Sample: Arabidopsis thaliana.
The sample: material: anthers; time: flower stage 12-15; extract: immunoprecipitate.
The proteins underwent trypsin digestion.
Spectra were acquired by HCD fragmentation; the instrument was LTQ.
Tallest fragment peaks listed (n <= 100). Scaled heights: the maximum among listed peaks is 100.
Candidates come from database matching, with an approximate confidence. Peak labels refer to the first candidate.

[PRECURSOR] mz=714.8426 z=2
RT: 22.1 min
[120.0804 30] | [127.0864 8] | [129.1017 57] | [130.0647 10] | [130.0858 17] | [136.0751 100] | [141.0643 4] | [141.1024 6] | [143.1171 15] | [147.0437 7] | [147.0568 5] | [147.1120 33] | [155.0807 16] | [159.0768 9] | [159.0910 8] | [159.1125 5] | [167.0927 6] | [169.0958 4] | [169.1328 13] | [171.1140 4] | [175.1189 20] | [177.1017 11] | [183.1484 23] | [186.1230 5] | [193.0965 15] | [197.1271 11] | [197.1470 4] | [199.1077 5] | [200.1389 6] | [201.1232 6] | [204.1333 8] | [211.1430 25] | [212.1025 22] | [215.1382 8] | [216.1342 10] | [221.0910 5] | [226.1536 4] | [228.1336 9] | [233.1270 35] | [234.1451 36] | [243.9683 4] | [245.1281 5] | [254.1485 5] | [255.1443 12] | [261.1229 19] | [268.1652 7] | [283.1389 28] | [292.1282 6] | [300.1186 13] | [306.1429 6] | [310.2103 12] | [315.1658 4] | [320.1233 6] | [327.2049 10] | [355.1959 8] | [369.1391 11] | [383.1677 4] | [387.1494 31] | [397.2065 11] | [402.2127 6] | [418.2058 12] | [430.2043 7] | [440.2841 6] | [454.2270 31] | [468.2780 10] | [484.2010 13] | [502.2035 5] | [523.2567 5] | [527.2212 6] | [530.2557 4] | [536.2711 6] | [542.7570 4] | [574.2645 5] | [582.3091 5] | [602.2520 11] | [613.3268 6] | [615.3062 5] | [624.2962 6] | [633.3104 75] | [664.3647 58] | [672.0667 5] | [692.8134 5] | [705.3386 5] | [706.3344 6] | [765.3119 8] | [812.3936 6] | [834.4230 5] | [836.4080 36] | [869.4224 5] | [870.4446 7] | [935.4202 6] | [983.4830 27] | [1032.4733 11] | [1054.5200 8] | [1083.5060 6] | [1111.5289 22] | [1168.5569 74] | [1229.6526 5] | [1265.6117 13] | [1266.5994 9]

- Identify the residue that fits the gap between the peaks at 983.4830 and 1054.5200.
  The gap amounts to 71.0370; the matching residue is alanine (A) at residue mass 71.0371.

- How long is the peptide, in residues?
  13 residues in total.

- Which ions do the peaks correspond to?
  m/z 147.1120: y1+
m/z 234.1451: y2+
m/z 397.2065: y3+
m/z 454.2270: y4+
m/z 664.3647: y6+
m/z 836.4080: y7+
m/z 983.4830: y8+
m/z 1054.5200: y9+
m/z 1111.5289: y10+
m/z 1168.5569: y11+
m/z 1265.6117: y12+
m/z 633.3104: y12++
m/z 261.1229: b2+
m/z 765.3119: b7+
m/z 1032.4733: b10+
m/z 129.1017: y1-H2O+
m/z 130.0858: y1-NH3+
m/z 216.1342: y2-H2O+
m/z 624.2962: y12-H2O++
m/z 233.1270: a2+
m/z 706.3344: precursor-NH3++
m/z 127.0864: PG-CO internal
m/z 143.1171: LG-CO internal
m/z 155.0807: PG internal
m/z 171.1140: LG internal
m/z 183.1484: PL-CO internal
m/z 193.0965: GY-CO internal
m/z 211.1430: PL internal
m/z 212.1025: PGG internal
m/z 221.0910: GY internal
m/z 268.1652: PLG internal
m/z 283.1389: PGGA internal
m/z 292.1282: FD[Carbamidomethyl]-CO internal
m/z 320.1233: FD[Carbamidomethyl] internal
m/z 430.2043: PGGAF internal
m/z 530.2557: FD[Carbamidomethyl]PL internal
m/z 602.2520: PGGAFD[Carbamidomethyl] internal
m/z 120.0804: Imm-F
m/z 136.0751: Imm-Y

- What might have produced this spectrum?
    YPGGAFD[Carbamidomethyl]PLGYSK: good, 90%